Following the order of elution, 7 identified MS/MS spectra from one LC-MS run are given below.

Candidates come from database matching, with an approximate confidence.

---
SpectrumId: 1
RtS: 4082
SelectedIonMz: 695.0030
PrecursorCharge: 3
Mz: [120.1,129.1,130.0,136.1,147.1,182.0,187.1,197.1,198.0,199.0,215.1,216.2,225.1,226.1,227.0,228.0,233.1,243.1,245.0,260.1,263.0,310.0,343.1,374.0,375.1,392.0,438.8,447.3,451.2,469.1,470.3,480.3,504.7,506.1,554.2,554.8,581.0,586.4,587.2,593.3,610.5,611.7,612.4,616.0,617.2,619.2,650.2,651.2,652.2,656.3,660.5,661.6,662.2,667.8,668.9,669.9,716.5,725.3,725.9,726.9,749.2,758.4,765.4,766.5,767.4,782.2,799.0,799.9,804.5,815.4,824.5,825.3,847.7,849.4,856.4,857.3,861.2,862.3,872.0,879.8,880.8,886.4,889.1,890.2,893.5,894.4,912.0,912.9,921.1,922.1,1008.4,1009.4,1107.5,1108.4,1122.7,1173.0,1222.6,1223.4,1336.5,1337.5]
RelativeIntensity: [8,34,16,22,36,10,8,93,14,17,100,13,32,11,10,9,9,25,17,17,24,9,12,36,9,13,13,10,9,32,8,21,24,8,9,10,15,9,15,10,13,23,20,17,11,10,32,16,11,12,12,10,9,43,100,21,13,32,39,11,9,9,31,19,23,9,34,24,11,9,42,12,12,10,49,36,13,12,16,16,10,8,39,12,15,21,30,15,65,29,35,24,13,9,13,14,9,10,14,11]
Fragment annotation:
| m/z | ion |
|---|---|
| 668.9 | y12++ |
| 215.1 | a2 |
| 921.1 | y16++ |
| 856.4 | y15++ |
| 147.1 | y1 |
| 1008.4 | y9 |
| 799.0 | y14++ |
| 129.1 | y1-H2O |
| 225.1 | b2-H2O |
| 650.2 | y6 |
| 725.3 | y13++ |
| 765.4 | y7 |
| 912.0 | y16-H2O++ or b16++ |
| 243.1 | b2 |
| 504.7 | y9++ |
| 1009.4 | y9 isotope |
| 611.7 | y11++ |
| 136.1 | Imm-Y |
| 480.3 | y4 |
| 766.5 | y7 isotope |
| 260.1 | y2 |
| 651.2 | y6 isotope |
| 893.5 | y8 |
| 1336.5 | y12 |
| 1107.5 | y10 |
| 1337.5 | y12 isotope |
| 593.3 | y5 |
| 447.3 | y8++ |
| 1108.4 | y10 isotope |
| 1222.6 | y11 |
| 554.2 | y10++ |
Hits: {"ELEDM[+15.9949]INDVDKDGLGYIK": 0.99}
Bond coverage: 15 of 17

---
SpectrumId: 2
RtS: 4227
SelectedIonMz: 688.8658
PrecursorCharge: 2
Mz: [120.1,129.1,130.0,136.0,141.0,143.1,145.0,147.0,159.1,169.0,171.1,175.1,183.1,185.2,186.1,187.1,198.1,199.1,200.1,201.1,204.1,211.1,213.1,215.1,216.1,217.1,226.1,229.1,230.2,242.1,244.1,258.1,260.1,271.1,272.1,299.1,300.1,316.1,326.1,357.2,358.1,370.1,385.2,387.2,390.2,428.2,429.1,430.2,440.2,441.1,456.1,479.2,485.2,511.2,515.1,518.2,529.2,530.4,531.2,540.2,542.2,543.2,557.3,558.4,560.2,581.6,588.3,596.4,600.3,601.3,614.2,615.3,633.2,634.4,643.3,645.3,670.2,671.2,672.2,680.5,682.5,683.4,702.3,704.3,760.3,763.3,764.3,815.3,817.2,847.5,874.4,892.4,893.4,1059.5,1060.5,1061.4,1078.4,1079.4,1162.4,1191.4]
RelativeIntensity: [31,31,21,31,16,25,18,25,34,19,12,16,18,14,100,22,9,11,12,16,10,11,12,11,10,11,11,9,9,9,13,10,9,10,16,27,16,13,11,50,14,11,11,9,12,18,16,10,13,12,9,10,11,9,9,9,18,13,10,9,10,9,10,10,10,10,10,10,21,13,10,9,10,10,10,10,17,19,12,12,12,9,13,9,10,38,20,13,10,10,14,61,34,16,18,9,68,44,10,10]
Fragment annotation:
| m/z | ion |
|---|---|
| 186.1 | b2 |
| 1078.4 | y9 |
| 892.4 | y8 |
| 357.2 | y3 |
| 1079.4 | y9 isotope |
| 763.3 | y7 |
| 893.4 | y8 isotope |
| 159.1 | Imm-W |
| 136.0 | Imm-Y |
| 129.1 | y1-H2O |
| 299.1 | b3 |
| 147.0 | y1 |
| 600.3 | y6 |
| 764.3 | y7 isotope |
| 169.0 | b2-NH3 |
| 428.2 | y4 |
| 1060.5 | y9-H2O |
| 529.2 | y5 |
| 874.4 | y8-H2O |
| 358.1 | y3 isotope |
| 485.2 | b4 |
| 271.1 | a3 |
| 614.2 | b5 |
| 242.1 | y2-H2O |
| 511.2 | y5-H2O |
| 1061.4 | y9-H2O isotope |
| 260.1 | y2 |
Hits: {"ANIWEYATAPIK": 0.99}
Bond coverage: 10 of 11

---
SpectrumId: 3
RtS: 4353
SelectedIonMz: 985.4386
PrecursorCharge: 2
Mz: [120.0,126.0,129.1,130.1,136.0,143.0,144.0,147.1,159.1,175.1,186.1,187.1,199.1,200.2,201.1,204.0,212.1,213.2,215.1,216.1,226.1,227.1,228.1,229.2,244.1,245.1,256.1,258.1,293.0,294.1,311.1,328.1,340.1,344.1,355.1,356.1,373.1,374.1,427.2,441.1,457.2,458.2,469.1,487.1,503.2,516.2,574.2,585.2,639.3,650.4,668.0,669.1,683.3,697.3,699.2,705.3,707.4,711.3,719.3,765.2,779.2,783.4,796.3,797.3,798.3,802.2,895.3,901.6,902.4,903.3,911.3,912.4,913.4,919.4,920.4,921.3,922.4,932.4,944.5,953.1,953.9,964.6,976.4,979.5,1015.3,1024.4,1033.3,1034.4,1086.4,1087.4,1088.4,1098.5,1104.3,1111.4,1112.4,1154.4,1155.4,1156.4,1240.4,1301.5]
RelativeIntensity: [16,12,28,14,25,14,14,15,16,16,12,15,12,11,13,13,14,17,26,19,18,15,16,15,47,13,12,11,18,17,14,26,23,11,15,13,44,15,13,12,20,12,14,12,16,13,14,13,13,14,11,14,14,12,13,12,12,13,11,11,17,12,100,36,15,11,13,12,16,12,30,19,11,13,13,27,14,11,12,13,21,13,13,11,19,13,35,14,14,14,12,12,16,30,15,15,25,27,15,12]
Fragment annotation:
| m/z | ion |
|---|---|
| 796.3 | y6 |
| 244.1 | b2 |
| 373.1 | b3 |
| 797.3 | y6 isotope |
| 1111.4 | y9 |
| 911.3 | y7 |
| 129.1 | y1-H2O |
| 1156.4 | b10-H2O |
| 136.0 | Imm-Y |
| 457.2 | y3 |
| 912.4 | y7 isotope |
| 226.1 | b2-H2O |
| 294.1 | y2 |
| 120.0 | Imm-F |
| 147.1 | y1 |
| 355.1 | b3-H2O |
| 1112.4 | y9 isotope |
| 374.1 | b3 isotope |
| 1240.4 | y10 |
| 469.1 | b4-NH3 |
| 699.2 | y5 |
| 976.4 | prec-H2O++ |
| 585.2 | y4 |
| 1024.4 | y8 |
Hits: {"NEELDEESLDPNQYFK": 0.99}
Bond coverage: 12 of 15

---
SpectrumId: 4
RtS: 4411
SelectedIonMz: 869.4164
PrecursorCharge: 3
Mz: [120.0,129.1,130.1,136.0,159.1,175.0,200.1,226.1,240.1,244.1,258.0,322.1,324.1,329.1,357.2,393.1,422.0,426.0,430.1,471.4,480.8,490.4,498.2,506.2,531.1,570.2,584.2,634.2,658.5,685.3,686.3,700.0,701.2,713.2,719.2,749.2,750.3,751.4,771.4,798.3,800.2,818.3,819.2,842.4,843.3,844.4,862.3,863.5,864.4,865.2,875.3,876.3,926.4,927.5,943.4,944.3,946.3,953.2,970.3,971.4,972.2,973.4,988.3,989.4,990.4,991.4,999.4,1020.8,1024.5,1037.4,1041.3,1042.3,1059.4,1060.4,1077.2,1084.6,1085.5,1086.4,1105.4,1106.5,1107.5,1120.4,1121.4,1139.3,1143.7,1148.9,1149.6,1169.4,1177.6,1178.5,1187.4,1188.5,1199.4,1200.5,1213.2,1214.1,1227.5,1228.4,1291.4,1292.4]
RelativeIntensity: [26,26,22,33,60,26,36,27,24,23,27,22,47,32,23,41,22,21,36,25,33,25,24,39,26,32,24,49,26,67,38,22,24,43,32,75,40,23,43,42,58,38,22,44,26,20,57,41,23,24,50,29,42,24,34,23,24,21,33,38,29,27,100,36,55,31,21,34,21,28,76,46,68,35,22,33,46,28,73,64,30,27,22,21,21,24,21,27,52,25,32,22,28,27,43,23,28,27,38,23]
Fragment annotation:
| m/z | ion |
|---|---|
| 988.3 | b9 |
| 749.2 | y6 |
| 1105.4 | y9 |
| 1059.4 | b10 |
| 1106.5 | y9 isotope |
| 159.1 | Imm-W |
| 862.3 | y7 |
| 990.4 | y8 |
| 875.3 | b8 |
| 634.2 | y5 |
| 393.1 | y3 |
| 750.3 | y6 isotope |
| 506.2 | y4 |
| 818.3 | b7 |
| 1291.4 | y10 |
| 989.4 | b9 isotope |
| 1060.4 | b10 isotope |
| 970.3 | b9-H2O |
| 136.0 | Imm-Y |
| 719.2 | b6 |
| 1187.4 | b11 |
| 991.4 | y8 isotope |
| 876.3 | b8 isotope |
| 175.0 | y1 |
| 658.5 | b12++ |
| 531.1 | b4 |
| 701.2 | b6-H2O or y11-H2O++ |
| 1292.4 | y10 isotope |
| 1188.5 | b11 isotope |
| 819.2 | b7 isotope |
| 322.1 | y2 |
Hits: {"YTEHSTVGLAQQWDQLDQLAM[+15.9949]R": 0.99}
Bond coverage: 17 of 21

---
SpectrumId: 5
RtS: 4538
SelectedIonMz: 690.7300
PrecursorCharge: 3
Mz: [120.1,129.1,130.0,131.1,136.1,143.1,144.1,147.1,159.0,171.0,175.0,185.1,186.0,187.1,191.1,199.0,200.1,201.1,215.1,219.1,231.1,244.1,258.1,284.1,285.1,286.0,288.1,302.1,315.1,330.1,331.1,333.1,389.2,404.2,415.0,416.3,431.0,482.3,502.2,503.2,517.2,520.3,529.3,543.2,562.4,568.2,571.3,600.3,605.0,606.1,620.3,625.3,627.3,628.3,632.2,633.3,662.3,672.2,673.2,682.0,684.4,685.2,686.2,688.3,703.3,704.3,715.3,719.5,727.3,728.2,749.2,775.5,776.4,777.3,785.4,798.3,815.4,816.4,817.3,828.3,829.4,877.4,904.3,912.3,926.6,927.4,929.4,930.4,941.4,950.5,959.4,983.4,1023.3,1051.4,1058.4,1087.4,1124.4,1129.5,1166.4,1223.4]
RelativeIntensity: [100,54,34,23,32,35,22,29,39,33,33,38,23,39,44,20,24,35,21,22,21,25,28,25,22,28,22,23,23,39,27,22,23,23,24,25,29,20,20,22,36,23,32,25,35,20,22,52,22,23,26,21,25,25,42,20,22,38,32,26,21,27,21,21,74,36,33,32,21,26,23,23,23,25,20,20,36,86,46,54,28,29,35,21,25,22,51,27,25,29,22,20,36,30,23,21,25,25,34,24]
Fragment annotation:
| m/z | ion |
|---|---|
| 120.1 | Imm-F |
| 816.4 | y8 |
| 703.3 | y7 |
| 600.3 | b6 |
| 929.4 | y9 |
| 817.3 | y8 isotope |
| 632.2 | y6 |
| 517.2 | y5 |
| 704.3 | y7 isotope |
| 562.4 | b12-H2O++ |
| 143.1 | a2 |
| 171.0 | b2 |
| 175.0 | y1 |
| 950.5 | y19++ |
| 877.4 | y18++ |
| 930.4 | y9 isotope |
| 777.3 | b16++ |
| 404.2 | y4 |
| 315.1 | y3-H2O |
| 333.1 | y3 |
| 571.3 | b12++ |
| 503.2 | b5 |
| 684.4 | b14++ |
| 633.3 | y6 isotope |
| 983.4 | b10 |
Hits: {"VAFGKPLAAQGTILADIAASR": 0.99}
Bond coverage: 13 of 20

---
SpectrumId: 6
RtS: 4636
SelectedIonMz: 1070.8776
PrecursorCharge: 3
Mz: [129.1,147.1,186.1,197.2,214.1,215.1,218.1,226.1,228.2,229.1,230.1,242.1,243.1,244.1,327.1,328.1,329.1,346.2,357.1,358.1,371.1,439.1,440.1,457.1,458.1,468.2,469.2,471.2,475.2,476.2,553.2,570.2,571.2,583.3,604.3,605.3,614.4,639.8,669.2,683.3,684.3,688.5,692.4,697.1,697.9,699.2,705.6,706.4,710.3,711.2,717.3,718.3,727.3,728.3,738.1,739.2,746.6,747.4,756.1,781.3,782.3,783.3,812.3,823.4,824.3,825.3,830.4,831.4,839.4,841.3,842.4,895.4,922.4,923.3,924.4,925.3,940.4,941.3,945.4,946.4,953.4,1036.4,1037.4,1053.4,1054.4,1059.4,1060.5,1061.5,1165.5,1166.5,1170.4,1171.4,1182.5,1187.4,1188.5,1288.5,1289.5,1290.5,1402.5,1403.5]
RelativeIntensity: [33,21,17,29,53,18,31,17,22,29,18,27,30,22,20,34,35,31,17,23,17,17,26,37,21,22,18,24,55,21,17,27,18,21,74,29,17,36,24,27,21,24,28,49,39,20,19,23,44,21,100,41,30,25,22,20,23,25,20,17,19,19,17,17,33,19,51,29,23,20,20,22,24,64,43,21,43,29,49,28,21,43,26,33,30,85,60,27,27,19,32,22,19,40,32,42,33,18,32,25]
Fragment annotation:
| m/z | ion |
|---|---|
| 717.3 | y6 |
| 1059.4 | y9 |
| 604.3 | y5 |
| 923.3 | b8-NH3 |
| 1060.5 | y9 isotope |
| 475.2 | y4 |
| 214.1 | a2 |
| 830.4 | y7 |
| 945.4 | y8 |
| 710.3 | b6-NH3 |
| 940.4 | b8 |
| 924.4 | b8-NH3 isotope |
| 1036.4 | b9-NH3 |
| 1288.5 | y11 |
| 718.3 | y6 isotope |
| 1187.4 | y10 |
| 328.1 | y3-H2O |
| 1053.4 | b9 |
| 1289.5 | y11 isotope |
| 824.3 | b7-NH3 |
| 1188.5 | y10 isotope |
| 1402.5 | y12 |
| 218.1 | y2 |
| 346.2 | y3 |
| 727.3 | b6 |
| 831.4 | y7 isotope |
| 941.3 | b8 isotope |
| 605.3 | y5 isotope |
| 946.4 | y8 isotope |
| 1165.5 | b10-NH3 |
| 242.1 | b2 |
| 1037.4 | b9-NH3 isotope |
| 1403.5 | y12 isotope |
| 922.4 | b8-H2O |
| 839.4 | b15-H2O++ |
| 711.2 | b6-NH3 isotope |
| 147.1 | y1 |
| 476.2 | y4 isotope |
| 841.3 | b7 |
| 1166.5 | b10-NH3 isotope |
| 825.3 | b7-NH3 isotope |
| 823.4 | b7-H2O or y14++ |
| 371.1 | b3 |
| 812.3 | y7-H2O |
Hits: {"QLEDKINVLENNVGELNTQNDILEEQAK": 0.99}
Bond coverage: 18 of 27

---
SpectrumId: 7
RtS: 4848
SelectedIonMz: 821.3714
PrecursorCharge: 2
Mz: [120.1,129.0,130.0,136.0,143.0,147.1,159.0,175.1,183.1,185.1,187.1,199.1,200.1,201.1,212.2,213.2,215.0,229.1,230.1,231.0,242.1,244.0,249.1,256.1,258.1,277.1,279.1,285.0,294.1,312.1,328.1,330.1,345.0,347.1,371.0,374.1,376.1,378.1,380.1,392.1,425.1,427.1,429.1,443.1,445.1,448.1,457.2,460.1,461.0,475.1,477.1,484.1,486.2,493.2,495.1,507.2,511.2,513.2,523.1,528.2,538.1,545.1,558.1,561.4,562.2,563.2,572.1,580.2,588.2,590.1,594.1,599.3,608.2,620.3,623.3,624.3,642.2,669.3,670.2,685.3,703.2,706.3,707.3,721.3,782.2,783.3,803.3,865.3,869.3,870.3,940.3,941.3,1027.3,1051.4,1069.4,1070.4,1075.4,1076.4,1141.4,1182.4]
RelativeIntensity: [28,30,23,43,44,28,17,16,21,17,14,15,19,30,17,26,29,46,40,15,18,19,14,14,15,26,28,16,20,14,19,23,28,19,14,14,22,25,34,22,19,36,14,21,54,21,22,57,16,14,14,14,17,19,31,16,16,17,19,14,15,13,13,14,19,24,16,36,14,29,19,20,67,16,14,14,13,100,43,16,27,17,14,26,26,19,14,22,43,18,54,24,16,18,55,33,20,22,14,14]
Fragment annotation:
| m/z | ion |
|---|---|
| 669.3 | y5 |
| 460.1 | b4 |
| 1069.4 | y9 |
| 940.3 | y8 |
| 136.0 | Imm-Y |
| 670.2 | y5 isotope |
| 869.3 | y7 |
| 129.0 | y1-H2O |
| 345.0 | b3 |
| 120.1 | Imm-F |
| 147.1 | y1 |
| 782.2 | y6 |
| 277.1 | y2-NH3 |
| 941.3 | y8 isotope |
| 457.2 | y3 |
| 443.1 | b4-NH3 |
| 294.1 | y2 |
| 328.1 | b3-NH3 |
| 870.3 | y7 isotope |
| 461.0 | b4 isotope |
| 572.1 | y4 |
| 1182.4 | y10 |
Hits: {"DNDDIEASLPDYFK": 0.99}
Bond coverage: 11 of 13

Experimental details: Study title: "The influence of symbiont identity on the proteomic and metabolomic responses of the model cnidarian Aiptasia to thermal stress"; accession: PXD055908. Organism: Exaiptasia diaphana. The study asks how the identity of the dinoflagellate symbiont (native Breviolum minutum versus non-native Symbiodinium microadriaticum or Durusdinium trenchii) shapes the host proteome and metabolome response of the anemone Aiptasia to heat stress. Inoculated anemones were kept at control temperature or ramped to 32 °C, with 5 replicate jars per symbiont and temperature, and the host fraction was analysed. Sample conditions: material: host tissue fraction (symbionts removed). Peptides were generated by digestion with trypsin. Run on Orbitrap Fusion Lumos, fragmented with HCD. Low-resolution MS/MS; allow 0.5 m/z on fragment masses.